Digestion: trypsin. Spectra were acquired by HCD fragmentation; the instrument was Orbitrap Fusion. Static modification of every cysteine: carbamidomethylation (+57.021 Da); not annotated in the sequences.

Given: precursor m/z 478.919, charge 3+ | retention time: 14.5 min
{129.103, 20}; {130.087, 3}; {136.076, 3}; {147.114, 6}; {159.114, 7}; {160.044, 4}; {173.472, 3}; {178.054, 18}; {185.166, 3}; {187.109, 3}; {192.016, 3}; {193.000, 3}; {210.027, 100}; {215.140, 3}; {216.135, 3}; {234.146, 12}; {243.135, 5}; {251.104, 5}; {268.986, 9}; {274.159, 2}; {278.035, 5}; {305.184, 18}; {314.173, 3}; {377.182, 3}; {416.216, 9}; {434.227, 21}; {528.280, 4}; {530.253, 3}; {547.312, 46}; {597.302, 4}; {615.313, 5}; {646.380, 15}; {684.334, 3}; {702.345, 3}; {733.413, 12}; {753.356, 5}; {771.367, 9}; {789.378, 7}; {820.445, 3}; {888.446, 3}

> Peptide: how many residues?
15 residues long.

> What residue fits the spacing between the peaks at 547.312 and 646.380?
The distance between the peaks is 99.068, which fits the residue mass of valine (V), 99.068.

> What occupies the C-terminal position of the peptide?
The residue is lysine (K).

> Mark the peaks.
y1 +K at 147.114, y2 +S at 234.146, y3 +A at 305.184, y4 +E at 434.227, y5 +I at 547.312, y5^2 at 274.159, y6 +V at 646.380, y7 +S at 733.413, y8 +S at 820.445, b6 at 528.280, b7 +S at 615.313, b8 +S at 702.345, b9 +S at 789.378, b10 +V at 888.446, y1-18 at 129.103, y1-17 at 130.087, y2-18 at 216.135, y4-18 at 416.216, b7-18 at 597.302, b8-18 at 684.334, b9-18 at 771.367, SV-28 internal at 159.114, SV internal at 187.109, IE-28 internal at 215.140, IE internal at 243.135, IEA internal at 314.173

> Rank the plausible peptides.
1. VKGDAGSSSVIEASK - 99%